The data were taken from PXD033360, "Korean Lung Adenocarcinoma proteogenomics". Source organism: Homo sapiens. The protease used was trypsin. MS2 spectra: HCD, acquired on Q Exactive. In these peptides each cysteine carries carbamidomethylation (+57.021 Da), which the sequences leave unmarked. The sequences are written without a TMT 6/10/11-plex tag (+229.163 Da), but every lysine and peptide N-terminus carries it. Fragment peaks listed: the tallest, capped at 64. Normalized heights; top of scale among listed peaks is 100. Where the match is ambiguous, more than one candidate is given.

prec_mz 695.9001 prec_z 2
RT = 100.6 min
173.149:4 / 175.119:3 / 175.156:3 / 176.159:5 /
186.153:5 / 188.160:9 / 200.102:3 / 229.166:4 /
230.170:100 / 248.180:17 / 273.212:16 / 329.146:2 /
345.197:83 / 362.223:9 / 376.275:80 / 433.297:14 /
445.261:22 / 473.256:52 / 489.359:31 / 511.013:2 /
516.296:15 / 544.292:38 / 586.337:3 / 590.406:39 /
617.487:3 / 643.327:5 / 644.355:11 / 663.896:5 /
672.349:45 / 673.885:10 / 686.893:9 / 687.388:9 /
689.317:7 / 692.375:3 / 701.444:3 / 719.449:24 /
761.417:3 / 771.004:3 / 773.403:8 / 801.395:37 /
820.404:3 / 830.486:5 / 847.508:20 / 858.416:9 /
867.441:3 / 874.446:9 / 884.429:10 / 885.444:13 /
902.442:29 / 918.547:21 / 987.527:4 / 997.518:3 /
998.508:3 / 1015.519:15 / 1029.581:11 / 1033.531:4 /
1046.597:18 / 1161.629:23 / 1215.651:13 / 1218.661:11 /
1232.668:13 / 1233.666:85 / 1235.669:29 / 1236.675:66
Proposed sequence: DQAQETLK [near certain]
Modified residues: only the fixed ones | Monoisotopic mass: 1389.7869 Da | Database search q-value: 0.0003 | Organism: Homo sapiens
Fragment assignments:
173.149:4 [none] / 175.119:3 [none] / 175.156:3 [none] / 176.159:5 [none] /
186.153:5 [none] / 188.160:9 [none] / 200.102:3 [int(QA)] / 229.166:4 [none] /
230.170:100 [tag ion] / 248.180:17 [none] / 273.212:16 [none] / 329.146:2 [int(AQE)] /
345.197:83 [b1] / 362.223:9 [none] / 376.275:80 [y1] / 433.297:14 [none] /
445.261:22 [a2] / 473.256:52 [b2] / 489.359:31 [y2] / 511.013:2 [none] /
516.296:15 [a3] / 544.292:38 [b3] / 586.337:3 [none] / 590.406:39 [y3] /
617.487:3 [none] / 643.327:5 [none] / 644.355:11 [a4] / 663.896:5 [none] /
672.349:45 [b4] / 673.885:10 [none] / 686.893:9 [precursor-H2O++] / 687.388:9 [precursor-NH3++] /
689.317:7 [none] / 692.375:3 [none] / 701.444:3 [y4-H2O] / 719.449:24 [y4] /
761.417:3 [none] / 771.004:3 [none] / 773.403:8 [a5] / 801.395:37 [b5] /
820.404:3 [none] / 830.486:5 [y5-NH3] / 847.508:20 [y5] / 858.416:9 [none] /
867.441:3 [none] / 874.446:9 [a6] / 884.429:10 [b6-H2O] / 885.444:13 [none] /
902.442:29 [b6] / 918.547:21 [y6] / 987.527:4 [a7] / 997.518:3 [b7-H2O] /
998.508:3 [none] / 1015.519:15 [b7] / 1029.581:11 [y7-NH3] / 1033.531:4 [none] /
1046.597:18 [y7] / 1161.629:23 [none] / 1215.651:13 [none] / 1218.661:11 [none] /
1232.668:13 [none] / 1233.666:85 [none] / 1235.669:29 [none] / 1236.675:66 [none]